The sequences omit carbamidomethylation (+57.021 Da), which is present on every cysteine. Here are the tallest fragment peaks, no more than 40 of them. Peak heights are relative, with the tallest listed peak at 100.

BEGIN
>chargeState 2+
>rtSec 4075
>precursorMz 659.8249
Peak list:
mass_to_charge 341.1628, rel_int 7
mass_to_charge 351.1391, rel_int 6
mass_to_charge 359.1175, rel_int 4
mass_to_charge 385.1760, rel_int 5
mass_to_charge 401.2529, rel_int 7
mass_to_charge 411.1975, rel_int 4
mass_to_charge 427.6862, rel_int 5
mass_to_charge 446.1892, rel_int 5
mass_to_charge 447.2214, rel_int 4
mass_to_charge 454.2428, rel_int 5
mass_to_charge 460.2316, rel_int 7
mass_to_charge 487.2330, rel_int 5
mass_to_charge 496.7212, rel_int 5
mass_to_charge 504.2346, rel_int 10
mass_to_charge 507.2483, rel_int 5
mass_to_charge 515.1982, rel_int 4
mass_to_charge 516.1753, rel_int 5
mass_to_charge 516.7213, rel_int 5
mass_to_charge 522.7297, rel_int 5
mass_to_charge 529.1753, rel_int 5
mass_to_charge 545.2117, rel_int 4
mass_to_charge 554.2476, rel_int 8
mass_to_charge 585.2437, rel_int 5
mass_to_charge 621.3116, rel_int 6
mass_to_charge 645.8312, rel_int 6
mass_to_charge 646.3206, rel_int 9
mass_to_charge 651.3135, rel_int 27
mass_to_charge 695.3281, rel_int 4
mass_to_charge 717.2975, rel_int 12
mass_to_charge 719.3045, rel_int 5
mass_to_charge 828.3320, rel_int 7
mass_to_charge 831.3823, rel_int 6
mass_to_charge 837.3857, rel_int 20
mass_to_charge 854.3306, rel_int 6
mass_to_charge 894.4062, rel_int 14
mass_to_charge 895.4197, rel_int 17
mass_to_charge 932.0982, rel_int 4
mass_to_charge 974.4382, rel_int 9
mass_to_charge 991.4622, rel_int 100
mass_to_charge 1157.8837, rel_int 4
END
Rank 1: VDIPGWFNDQK - 99%
Modified residues: none; Calculated mass: 1317.6354 Da; Error: -0.1 ppm; Bond coverage: 5 of 10; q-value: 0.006; Residues whose order the peaks leave open: V1-I3, N8-K11
Marked peaks: internal-IPGW 454.2428, y8-H2O 2+ 487.2330, y4 504.2346, y5 651.3135, internal-PGWFND 717.2975, y6 837.3857, y7 894.4062, y8-NH3 974.4382, y8 991.4622

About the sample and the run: Proteolysis: trypsin. Instrument | timsTOF Pro.